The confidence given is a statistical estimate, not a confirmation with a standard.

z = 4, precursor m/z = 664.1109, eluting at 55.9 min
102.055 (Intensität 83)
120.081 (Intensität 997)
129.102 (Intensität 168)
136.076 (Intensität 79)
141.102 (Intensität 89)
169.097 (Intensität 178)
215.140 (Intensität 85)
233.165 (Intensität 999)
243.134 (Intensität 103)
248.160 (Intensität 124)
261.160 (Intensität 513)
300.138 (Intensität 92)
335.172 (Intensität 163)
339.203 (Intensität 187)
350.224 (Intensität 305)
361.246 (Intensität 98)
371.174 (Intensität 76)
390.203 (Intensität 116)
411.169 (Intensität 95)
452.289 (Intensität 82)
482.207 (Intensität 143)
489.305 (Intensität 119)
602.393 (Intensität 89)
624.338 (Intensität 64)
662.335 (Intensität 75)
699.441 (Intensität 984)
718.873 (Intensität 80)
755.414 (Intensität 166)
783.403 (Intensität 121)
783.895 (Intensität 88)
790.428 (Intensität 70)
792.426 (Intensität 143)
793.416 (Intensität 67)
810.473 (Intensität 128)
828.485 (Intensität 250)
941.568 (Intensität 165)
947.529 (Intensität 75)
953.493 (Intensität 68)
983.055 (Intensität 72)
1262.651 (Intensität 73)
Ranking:
* FLEPAMAYLKKVCSMLEPLQITK (prob. 99%)
Theoretical neutral mass: 2652.4093 Da | Error: +2.0 ppm | Share of listed intensity explained: 85% | Bonds covered: 12 of 22 | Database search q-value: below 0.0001 | Source protein: Beta-galactosidase (Amuc_1686, B2UM60) | Residues: 154-176 | Precursor neutral mass: 2652.414 Da | Residues whose order the peaks leave open: F1-L2, P4-M6, Y8-V12, C13-M15, T22-K23
Peak labels: 233.165 a2; 120.081 immonium F; 699.441 y6; 261.160 b2; 350.224 y6(2+); 828.485 y7; 339.203 PLQ internal; 169.097 PA internal; 129.102 y1-H2O; 755.414 y20(3+); 941.568 y8; 810.473 y7-H2O; 248.160 y2; 489.305 y4; 390.203 b3; 243.134 LE internal; 361.246 y3; 300.138 PAM internal; 141.102 PA-CO internal; 602.393 y5; 215.140 IT internal; 102.055 immonium E; 452.289 PLQI internal; 136.076 immonium Y; 371.174 PAMA internal; 947.529 y16(2+); 1262.651 y11; 983.055 y17(2+)

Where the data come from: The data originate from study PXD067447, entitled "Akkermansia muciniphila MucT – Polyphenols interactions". Sample species: Akkermansia muciniphila ATCC BAA-835. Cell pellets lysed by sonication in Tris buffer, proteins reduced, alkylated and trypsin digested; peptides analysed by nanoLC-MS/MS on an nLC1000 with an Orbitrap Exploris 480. Sample details: strain: MucT (ATCC BAA-835); material: cells; medium: basal medium; treatment: vehicle control; time: 21 h. The protease used was trypsin. Fragmentation was carried out by HCD, with Orbitrap Exploris 480 as the instrument.